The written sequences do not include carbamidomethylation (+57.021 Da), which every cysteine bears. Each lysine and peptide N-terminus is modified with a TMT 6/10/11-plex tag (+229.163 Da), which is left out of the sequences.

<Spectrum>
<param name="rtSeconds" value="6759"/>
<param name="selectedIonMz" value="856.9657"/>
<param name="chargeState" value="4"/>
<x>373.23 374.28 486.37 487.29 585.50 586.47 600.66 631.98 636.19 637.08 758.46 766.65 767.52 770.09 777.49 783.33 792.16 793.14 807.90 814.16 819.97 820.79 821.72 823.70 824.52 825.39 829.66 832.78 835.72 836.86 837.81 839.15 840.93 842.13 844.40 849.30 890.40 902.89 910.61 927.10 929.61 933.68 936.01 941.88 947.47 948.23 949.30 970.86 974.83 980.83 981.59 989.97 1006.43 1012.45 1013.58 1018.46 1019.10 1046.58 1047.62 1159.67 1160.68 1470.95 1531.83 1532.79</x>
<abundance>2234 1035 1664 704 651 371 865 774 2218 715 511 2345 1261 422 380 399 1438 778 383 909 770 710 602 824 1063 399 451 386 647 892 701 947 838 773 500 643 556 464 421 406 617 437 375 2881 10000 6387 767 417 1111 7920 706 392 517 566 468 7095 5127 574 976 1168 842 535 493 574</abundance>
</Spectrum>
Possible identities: not identified

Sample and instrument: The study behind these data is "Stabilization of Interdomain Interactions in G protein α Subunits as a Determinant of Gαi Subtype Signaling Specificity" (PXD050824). organism=Homo sapiens. Proteolysis: trypsin. Instrument = Orbitrap Fusion; fragmentation = CID. Fragments were measured at unit resolution, so match them within 0.5 m/z.